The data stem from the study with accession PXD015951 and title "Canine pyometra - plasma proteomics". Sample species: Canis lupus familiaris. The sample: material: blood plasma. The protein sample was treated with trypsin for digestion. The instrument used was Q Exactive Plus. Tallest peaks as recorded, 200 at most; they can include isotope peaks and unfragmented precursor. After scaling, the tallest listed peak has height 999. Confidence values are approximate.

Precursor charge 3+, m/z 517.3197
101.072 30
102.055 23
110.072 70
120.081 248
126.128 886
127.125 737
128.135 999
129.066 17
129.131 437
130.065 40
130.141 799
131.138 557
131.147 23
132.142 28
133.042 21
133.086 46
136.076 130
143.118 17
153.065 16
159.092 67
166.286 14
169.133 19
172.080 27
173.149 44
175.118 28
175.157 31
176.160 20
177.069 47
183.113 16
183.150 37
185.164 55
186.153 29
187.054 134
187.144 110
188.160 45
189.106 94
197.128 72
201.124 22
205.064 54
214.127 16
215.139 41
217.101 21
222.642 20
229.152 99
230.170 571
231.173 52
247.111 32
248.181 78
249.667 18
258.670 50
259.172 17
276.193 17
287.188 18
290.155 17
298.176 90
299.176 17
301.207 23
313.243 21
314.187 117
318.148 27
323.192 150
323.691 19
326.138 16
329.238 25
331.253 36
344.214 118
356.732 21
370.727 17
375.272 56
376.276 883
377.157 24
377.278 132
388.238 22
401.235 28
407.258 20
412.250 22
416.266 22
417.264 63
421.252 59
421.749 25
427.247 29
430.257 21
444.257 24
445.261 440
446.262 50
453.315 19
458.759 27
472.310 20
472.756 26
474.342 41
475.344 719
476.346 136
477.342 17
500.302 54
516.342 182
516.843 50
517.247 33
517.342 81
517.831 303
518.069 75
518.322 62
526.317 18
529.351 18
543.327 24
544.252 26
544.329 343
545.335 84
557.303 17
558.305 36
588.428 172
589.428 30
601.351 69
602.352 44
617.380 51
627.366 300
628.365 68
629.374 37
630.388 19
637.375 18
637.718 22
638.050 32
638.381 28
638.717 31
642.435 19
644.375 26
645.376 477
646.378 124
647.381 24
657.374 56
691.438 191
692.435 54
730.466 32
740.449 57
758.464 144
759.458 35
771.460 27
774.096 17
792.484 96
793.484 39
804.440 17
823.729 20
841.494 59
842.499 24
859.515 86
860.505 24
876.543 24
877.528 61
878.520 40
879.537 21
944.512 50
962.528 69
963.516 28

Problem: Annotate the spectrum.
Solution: 376.276 = y1 +K(+229.16), 475.344 = y2 +V, 588.428 = y3 +L, 691.438 = y4 +C, 792.484 = y5 +T, 344.214 = b1 +(+229.16)-N, 445.261 = b2 +T, 544.329 = b3 +V, 645.376 = b4 +T, 758.464 = b5 +L, 859.515 = b6 +T, 427.247 = b2-18, 526.317 = b3-18, 627.366 = b4-18, 740.449 = b5-18, 841.494 = b6-18, 944.512 = b7-18, 417.264 = a2, 617.380 = a4, 730.466 = a5, 177.069 = int(TC-28), 183.113 = int(TV-18), 187.054 = int(TC-18), 187.144 = int(TL-28), 189.106 = int(CL-28), 197.128 = int(TL-18), 201.124 = int(TV), 205.064 = int(TC), 215.139 = int(TL), 217.101 = int(CL), 318.148 = int(LTC), 230.170 = intact tag, 126.128 = reporter, 127.125 = reporter, 128.135 = reporter, 129.131 = reporter, 130.141 = reporter, 131.138 = reporter, 131.147 = reporter, 132.142 = reporter M+1, 231.173 = intact tag M+1, 377.278 = y1 M+1, 446.262 = b2 M+1, 476.346 = y2 M+1, 545.335 = b3 M+1, 589.428 = y3 M+1, 628.365 = b4-18 M+1, 629.374 = b4-18 M+2, 646.378 = b4 M+1, 647.381 = b4 M+2, 692.435 = y4 M+1, 793.484 = y5 M+1, 842.499 = b6-18 M+1

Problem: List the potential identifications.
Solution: (+229.16)-NTVTLTCLVK(+229.16)
ID confidence: 0.99
Not ruled out: nothing close